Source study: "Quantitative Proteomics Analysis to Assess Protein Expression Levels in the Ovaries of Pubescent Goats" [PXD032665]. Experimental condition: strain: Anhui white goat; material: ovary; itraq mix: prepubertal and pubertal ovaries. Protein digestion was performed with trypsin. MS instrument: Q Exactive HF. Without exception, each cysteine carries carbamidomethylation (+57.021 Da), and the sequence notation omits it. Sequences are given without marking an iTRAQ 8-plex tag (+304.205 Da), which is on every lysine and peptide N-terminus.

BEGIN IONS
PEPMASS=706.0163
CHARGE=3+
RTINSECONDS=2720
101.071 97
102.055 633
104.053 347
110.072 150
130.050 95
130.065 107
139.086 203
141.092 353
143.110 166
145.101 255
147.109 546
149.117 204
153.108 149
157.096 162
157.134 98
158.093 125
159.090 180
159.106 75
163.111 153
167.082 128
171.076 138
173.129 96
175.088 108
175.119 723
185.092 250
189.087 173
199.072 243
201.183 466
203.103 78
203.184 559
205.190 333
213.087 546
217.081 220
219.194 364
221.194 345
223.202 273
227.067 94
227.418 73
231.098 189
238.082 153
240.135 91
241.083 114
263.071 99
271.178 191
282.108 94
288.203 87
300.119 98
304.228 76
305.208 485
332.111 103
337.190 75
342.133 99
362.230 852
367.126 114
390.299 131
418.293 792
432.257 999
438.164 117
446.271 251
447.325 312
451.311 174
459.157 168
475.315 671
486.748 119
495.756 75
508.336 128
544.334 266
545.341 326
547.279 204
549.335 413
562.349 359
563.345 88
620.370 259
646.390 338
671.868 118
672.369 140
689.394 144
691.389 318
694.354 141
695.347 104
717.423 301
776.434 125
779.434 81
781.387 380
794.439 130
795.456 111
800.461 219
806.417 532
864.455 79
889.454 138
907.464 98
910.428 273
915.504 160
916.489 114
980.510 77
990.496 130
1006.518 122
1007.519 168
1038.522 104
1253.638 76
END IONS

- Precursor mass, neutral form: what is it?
  2115.027 Da, i.e. (m/z − 1.00728) × 3.

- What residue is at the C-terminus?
  The residue is arginine (R).

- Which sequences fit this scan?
  IMASSPDMDM[+15.9949]ATVSALR, probability 0.90; IMASSPDM[+15.9949]DMATVSALR, probability 0.10

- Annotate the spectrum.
  175.119 [y1]; 288.203 [y2]; 446.271 [y4]; 545.341 [y5]; 646.390 [y6]; 717.423 [y7]; 864.455 [y8]; 418.293 [b1]; 549.335 [b2]; 620.370 [b3]; 794.439 [b5]; 1006.518 [b7]; 158.093 [y1-NH3]; 271.178 [y2-NH3]; 800.461 [y8-CH4SO]; 689.394 [b4-H2O]; 776.434 [b5-H2O]; 390.299 [a1]; 282.108 [internal SPD-H2O]; 300.119 [internal SPD]; 459.157 [internal PDMD]; 104.053 [Imm-M]
Likely interfering peptide: GLSEDTTEETLKESFDGSIR/4 at m/z 706.37, with 432.257 [y4]; 475.315 [b2]; 547.279 [y5]; 562.349 [b3]; 691.389 [b4]; 694.354 [y6]; 781.387 [y7]; 806.417 [b5]; 907.464 [b6]; 910.428 [y8]